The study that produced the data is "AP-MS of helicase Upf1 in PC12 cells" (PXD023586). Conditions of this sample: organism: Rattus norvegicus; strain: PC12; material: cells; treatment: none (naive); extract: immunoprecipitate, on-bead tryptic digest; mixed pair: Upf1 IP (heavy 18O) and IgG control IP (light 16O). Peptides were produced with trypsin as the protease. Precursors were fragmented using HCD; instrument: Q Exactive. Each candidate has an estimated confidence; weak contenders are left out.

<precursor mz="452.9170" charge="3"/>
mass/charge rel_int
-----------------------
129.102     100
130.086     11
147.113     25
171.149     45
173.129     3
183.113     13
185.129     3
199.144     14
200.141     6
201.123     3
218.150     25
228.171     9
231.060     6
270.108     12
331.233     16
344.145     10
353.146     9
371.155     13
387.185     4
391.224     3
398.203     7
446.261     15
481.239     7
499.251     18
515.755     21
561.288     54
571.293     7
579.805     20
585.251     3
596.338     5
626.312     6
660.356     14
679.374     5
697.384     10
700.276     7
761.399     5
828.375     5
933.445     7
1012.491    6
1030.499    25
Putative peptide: VVKPGDTVN(+0.98)DIAK
Probability correct: 99%
Alternative assignments: nothing close
Modified residues: deamidation on N9; Chemical formula: C59H101N15O21; Monoisotopic mass: 1355.7296 Da; Precursor error: -0.3 ppm; Cleavages seen: 10 of 12; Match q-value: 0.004; Observed mass: 1355.729 Da; Stretches of unproven order: G5-D6
Ion assignments: [(129.102, "y1-H2O"), (561.288, "y5"), (171.149, "a2"), (218.150, "y2"), (1030.499, "y10"), (147.113, "y1"), (515.755, "y10²⁺"), (579.805, "y11²⁺"), (331.233, "y3"), (446.261, "y4"), (199.144, "b2"), (660.356, "y6"), (371.155, "internal PGDT"), (270.108, "internal PGD"), (130.086, "y1-NH3"), (344.145, "internal N(+0.98)DI"), (697.384, "b7"), (228.171, "internal VK"), (933.445, "y9"), (571.293, "y11-NH3²⁺"), (398.203, "internal KPGD"), (1012.491, "y10-H2O"), (231.060, "internal N(+0.98)D"), (200.141, "y2-H2O"), (761.399, "y7"), (679.374, "b7-H2O"), (596.338, "b6"), (201.123, "y2-NH3"), (585.251, "internal PGDTVN(+0.98)"), (185.129, "internal IA")]